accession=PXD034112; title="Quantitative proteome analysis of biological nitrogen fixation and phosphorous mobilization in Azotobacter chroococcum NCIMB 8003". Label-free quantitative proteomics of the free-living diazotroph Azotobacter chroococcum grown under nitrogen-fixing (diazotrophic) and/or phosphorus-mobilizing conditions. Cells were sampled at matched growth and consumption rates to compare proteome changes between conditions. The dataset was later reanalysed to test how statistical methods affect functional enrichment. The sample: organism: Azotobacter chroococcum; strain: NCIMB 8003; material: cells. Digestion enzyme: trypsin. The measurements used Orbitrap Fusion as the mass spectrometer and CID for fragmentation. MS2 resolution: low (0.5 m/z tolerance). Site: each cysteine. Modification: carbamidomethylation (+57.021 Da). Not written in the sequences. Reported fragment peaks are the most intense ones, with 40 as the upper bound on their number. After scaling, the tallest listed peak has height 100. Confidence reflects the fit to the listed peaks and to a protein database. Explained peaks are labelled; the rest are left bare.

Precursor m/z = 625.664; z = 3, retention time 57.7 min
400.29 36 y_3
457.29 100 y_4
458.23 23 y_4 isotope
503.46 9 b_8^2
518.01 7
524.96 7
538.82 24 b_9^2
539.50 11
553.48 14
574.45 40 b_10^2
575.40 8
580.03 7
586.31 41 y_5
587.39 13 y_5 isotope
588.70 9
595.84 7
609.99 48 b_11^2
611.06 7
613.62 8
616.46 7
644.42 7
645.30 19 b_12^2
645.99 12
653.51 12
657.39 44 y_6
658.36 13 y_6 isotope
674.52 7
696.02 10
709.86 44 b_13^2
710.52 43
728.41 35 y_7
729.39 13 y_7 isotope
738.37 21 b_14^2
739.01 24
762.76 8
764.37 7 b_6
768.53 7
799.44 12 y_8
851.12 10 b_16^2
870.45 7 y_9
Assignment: ERYLAMIQAAAAEGPQR
Est. probability: 99%
Other possibilities: none close
Modified residues: none | Calculated monoisotopic mass: 1873.9469 Da | Bond coverage: 9 of 16 | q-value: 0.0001 | Residues whose order the peaks leave open: E1-M6, I7-Q8, P15-Q16